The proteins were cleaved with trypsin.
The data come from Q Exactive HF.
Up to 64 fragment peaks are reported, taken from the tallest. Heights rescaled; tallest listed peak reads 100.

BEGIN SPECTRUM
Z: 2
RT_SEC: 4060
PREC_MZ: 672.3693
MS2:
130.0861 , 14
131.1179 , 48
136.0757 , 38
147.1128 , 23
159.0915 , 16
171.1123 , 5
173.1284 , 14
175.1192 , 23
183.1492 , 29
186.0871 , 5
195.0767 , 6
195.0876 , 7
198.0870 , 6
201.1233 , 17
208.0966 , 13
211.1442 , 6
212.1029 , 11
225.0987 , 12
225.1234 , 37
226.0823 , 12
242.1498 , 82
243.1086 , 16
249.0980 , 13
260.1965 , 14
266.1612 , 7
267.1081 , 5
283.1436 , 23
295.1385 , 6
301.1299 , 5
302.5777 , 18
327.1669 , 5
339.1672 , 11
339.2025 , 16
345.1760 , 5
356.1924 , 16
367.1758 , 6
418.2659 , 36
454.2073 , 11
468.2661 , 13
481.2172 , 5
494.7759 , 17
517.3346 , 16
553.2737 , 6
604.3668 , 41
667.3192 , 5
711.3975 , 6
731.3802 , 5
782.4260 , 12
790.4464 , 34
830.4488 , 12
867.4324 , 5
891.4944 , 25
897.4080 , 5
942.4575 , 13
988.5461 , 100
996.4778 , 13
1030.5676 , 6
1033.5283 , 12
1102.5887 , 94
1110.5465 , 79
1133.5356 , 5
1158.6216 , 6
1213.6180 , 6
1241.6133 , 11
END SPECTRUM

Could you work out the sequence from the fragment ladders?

The neutral mass of the precursor (m/z 672.3693, 2+) is 1342.724 Da.

y series, read from the C-terminus, beginning at water plus a proton (19.018):
y1 147.1128: +128.0950 = K
y2 260.1965: +113.0837 = L/I
y4 418.2659: +158.0694 = perhaps A + S, or G + T (order unknown)
y5 517.3346: +99.0687 = V
y6 604.3668: +87.0322 = S
y7 790.4464: +186.0796 = W
y8 891.4944: +101.0480 = T
y9 988.5461: +97.0517 = P
y10 1102.5887: +114.0426 = N
From: last y ion; to: whole peptide (MH+); difference: 241.14 = perhaps L/I + Q (order unknown)

b ions, from the N-terminus, starting at a proton (1.007):
b2 242.1498: +241.1425 = perhaps L/I + Q (order unknown)
b3 356.1924: +114.0426 = N

Putting the steps together: [gap 241.1425]NPTWSV[gap 158.0694]LK. This is not a full sequence. I and L are not distinguished.

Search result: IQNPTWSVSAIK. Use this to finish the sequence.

Gap 241.1425 -> IQ (241.143)
Gap 158.0694 -> SA (158.069)
Calculated mass 1342.725 Da; observed 1342.724 Da.

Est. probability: 99%
Peak assignments:
988.5461 → y9
1102.5887 → y10
242.1498 → b2
604.3668 → y6
225.1234 → b2-NH3
418.2659 → y4
790.4464 → y7
891.4944 → y8
147.1128 → y1
494.7759 → y9(2+)
243.1086 → int. QN
356.1924 → b3
517.3346 → y5
159.0915 → Imm-W
260.1965 → y2
130.0861 → y1-NH3
996.4778 → b9-NH3
339.1672 → b3-NH3
212.1029 → int. NP
1213.6180 → y11-NH3
345.1760 → int. SVSA